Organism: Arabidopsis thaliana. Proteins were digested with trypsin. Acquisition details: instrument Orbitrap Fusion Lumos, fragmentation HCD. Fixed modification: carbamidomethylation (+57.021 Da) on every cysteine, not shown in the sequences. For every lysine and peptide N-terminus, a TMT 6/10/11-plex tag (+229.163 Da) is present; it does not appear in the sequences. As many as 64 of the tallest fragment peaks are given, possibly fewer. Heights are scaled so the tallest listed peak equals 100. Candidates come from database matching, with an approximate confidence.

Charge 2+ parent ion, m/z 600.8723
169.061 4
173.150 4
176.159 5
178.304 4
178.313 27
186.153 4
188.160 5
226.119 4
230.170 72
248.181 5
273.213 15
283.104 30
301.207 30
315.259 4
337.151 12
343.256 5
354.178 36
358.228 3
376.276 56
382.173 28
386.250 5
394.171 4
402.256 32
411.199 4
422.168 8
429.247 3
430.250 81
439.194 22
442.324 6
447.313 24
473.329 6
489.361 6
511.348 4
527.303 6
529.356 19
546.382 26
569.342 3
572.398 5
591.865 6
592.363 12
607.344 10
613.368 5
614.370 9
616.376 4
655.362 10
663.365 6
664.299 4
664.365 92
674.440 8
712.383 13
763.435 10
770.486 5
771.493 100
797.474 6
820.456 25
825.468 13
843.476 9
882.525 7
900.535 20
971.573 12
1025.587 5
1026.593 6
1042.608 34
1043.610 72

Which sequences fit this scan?
AEPQGIK, probability 99%

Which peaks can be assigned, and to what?
771.493: y5
430.250: b2
230.170: intact tag
376.276: y1
402.256: a2
301.207: b1
546.382: y3
900.535: y6
529.356: y3-17
273.213: a1
712.383: b5
825.468: b6
592.363: prec-17(2+)
655.362: b4
674.440: y4
882.525: y6-18
797.474: a6
591.865: prec-18(2+)
527.303: b3
489.361: y2
386.250: y5(2+)
226.119: PQ internal

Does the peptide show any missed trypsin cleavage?
None.